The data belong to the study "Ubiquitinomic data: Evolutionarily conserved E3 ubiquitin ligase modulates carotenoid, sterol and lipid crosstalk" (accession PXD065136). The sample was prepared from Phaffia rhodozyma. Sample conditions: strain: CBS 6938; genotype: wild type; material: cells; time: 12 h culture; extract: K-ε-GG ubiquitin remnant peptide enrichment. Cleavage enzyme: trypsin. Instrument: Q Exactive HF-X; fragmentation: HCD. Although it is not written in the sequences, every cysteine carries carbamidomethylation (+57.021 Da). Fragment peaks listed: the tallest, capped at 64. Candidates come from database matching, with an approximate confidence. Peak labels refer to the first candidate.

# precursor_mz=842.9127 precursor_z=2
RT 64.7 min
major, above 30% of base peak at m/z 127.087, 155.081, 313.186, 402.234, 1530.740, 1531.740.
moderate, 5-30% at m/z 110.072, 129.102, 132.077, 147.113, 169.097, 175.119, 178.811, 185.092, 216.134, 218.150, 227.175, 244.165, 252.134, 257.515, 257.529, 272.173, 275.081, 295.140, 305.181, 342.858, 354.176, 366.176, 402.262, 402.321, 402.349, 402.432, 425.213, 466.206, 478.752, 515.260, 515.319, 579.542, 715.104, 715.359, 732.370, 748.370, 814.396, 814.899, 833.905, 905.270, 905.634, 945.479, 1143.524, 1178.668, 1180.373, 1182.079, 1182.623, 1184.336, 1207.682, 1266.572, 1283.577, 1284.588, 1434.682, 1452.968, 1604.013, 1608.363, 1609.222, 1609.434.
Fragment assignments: 218.15 (y2), 305.18 (y3), 402.23 (y4), 515.32 (y5), 732.37 (y7), 945.48 (y9), 1530.74 (y15), 814.40 (y16++), 155.08 (b2), 252.13 (b3), 366.18 (b5), 1283.58 (b13), 1266.57 (b13-NH3), 127.09 (a2), 833.91 (parent-H2O++), 185.09 (internal PS), 216.13 (internal SK), 313.19 (internal PSK), 814.90 (y16++ iso1), 1284.59 (b13 iso1), 1531.74 (y15 iso1)
Assignment: GPPGGTCLNVGCIPSKA (0.99)
Modifications: only the fixed ones
Formula: C70H117N21O23S2
Calculated mass: 1683.8073 Da
Precursor mass error: +2.1 ppm
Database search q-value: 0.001
Protein match: Dihydrolipoyl dehydrogenase (A0A0F7SML6)
Taxon: Phaffia rhodozyma
Order not shown by the fragments: T6-L8, N9-V10, G11-C12, K16-A17